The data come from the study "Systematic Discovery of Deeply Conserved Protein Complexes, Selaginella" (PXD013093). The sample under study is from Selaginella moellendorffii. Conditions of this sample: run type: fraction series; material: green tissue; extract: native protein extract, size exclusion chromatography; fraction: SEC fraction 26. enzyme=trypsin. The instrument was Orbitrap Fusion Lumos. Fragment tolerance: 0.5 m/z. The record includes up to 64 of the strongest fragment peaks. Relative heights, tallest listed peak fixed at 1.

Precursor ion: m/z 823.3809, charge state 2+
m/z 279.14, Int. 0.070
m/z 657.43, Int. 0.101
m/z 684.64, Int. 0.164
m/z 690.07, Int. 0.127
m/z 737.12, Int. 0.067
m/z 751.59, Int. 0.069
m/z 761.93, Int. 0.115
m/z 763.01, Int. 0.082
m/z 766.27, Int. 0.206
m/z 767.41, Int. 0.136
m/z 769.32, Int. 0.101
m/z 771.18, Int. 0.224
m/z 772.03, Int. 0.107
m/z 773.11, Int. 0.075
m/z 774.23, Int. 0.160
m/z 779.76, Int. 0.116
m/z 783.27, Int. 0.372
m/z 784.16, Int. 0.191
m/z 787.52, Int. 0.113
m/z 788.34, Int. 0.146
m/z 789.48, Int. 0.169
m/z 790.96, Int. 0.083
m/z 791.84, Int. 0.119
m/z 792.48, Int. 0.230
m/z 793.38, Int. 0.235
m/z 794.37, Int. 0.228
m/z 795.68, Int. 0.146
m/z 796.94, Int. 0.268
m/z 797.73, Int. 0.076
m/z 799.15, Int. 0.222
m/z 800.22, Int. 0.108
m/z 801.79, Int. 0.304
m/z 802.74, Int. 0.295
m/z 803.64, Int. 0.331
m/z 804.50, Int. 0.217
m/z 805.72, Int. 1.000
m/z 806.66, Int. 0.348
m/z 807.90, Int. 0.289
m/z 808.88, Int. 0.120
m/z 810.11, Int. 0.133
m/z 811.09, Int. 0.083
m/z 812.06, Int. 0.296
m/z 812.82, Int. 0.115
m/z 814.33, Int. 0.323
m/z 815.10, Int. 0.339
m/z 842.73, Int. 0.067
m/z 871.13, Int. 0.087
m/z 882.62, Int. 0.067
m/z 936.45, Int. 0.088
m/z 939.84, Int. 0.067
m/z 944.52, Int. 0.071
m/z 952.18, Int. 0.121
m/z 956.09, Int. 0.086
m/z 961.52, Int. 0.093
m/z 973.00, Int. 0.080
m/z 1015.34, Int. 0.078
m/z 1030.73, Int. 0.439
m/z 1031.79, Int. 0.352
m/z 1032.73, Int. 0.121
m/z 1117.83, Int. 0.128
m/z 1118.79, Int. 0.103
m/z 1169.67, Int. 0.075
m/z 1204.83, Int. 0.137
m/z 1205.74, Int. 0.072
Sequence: DYYSSPIYNTHSAK
P(correct): 0.90
Formula: C74H104N18O25
Theoretical neutral mass: 1644.7420 Da
Mass error: +3.2 ppm
Explained intensity: 13%
Bonds covered: 3 of 13
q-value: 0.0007
Labelled peaks: 1030.73 -> y9; 1031.79 -> y9 isotope; 814.33 -> prec-H2O++; 684.64 -> y12++; 657.43 -> y6; 279.14 -> b2